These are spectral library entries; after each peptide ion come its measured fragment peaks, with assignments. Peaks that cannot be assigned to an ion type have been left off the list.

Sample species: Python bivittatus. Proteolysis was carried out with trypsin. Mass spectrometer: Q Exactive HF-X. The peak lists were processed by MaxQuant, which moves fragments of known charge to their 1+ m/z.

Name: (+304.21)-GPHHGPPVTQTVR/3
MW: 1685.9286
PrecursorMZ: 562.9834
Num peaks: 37
110.07 100 H immonium
155.08 6 int. GP
158.09 3 y1-NH3
167.09 4 int. HG-CO
169.13 2 int. PV-CO
175.12 14 y1
195.09 14 int. HG
197.13 2 int. PV
207.12 2 int. PH-CO
235.12 2 int. PH
294.18 2 int. PPV
298.68 3 b3 2+
305.21 2 cleaved tag
362.24 20 b1
375.24 2 y3
386.71 2 b5-H2O 2+
400.73 4 y7 2+
444.24 4 b6 2+
459.29 3 b2
568.35 43 a3
583.82 2 b9-H2O 2+
596.35 71 b3
604.34 8 y5
703.41 6 y6
705.41 14 a4
733.41 14 b4
790.43 24 b5
800.46 38 y7
880.49 3 y8-NH3
897.52 71 y8
936.53 3 y9-H2O
937.51 5 y9-NH3
954.54 86 y9
1083.60 3 b8
1091.60 21 y10
1395.74 2 b11-H2O
1686.93 6 precursor
Confidence: 99%

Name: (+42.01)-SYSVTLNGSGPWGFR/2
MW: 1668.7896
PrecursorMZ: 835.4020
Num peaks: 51
136.08 46 Y immonium
158.09 2 y1-NH3
159.11 5 int. SV-CO
175.12 16 y1
187.11 3 int. SV
187.14 6 int. TL-CO
201.12 5 int. VT
205.10 2 int. GF
215.14 3 int. TL
223.11 3 int. YS-CO
233.09 29 int. YS-H2O
251.10 4 int. YS
256.14 2 int. PW-CO
270.14 15 int. SVT-H2O
275.10 29 b2-H2O
284.14 3 int. PW
288.16 7 int. SVT
293.11 16 b2
322.19 4 y2
341.16 3 int. GPW
352.15 7 a3
362.13 100 b3-H2O
379.21 15 y3
380.14 25 b3
386.20 1 int. TLNG
451.22 3 a4
461.20 24 b4-H2O
479.21 3 b4
562.25 22 b5-H2O
580.26 8 b5
645.31 4 y5-NH3
662.34 13 y5
675.33 3 b6-H2O
702.34 5 y6-NH3
719.36 23 y6
806.39 13 y7
845.41 1 y8-H2O
863.41 41 y8
959.45 3 y9-H2O
960.43 14 y9-NH3
977.46 71 y9
1072.53 2 y10-H2O
1073.52 7 y10-NH3
1090.54 35 y10
1173.58 5 y11-H2O
1174.56 15 y11-NH3
1191.59 80 y11
1273.63 3 y12-NH3
1290.66 10 y12
1360.66 2 y13-NH3
1377.69 6 y13
Confidence: 99%

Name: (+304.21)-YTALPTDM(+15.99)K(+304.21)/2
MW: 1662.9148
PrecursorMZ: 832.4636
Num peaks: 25
305.21 34 cleaved tag
440.28 24 a1
451.32 27 y1
468.28 45 b1
534.36 41 y2-CH4SO
541.33 6 a2
551.32 6 b2-H2O
569.33 46 b2
598.36 11 y2
612.37 13 a3
622.35 16 b3-H2O
640.36 100 b3
649.38 12 y3-CH4SO
713.38 4 y3
725.45 21 a4
750.43 6 y4-CH4SO
753.45 91 b4
847.48 100 y5-CH4SO
911.48 29 y5
960.57 14 y6-CH4SO
1024.56 4 y6
1031.61 8 y7-CH4SO
1066.57 17 b7
1132.65 8 y8-CH4SO
1663.92 11 precursor
Confidence: 99%

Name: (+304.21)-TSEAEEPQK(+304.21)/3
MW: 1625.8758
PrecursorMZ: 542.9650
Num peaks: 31
173.09 2 int. EA-CO
198.12 7 int. PQ-CO
201.09 9 int. EA
209.09 7 int. EP-H2O
226.12 12 int. PQ
226.16 2 y1 2+
227.10 2 int. EP
241.08 7 int. EE-H2O
259.09 4 int. EE
305.21 16 cleaved tag
406.26 13 b1
451.32 75 y1
475.28 4 b2-H2O
493.29 8 b2
561.37 12 y2-H2O
562.35 34 y2-NH3
579.38 34 y2
594.34 8 a3
604.33 5 b3-H2O
622.34 57 b3
659.40 15 y3-NH3
665.38 8 a4
675.36 2 b4-H2O
676.43 100 y3
693.37 45 b4
787.46 4 y4-H2O
794.42 11 a5
804.41 2 b5-H2O
822.42 48 b5
923.46 8 a6
951.46 20 b6
Confidence: 99%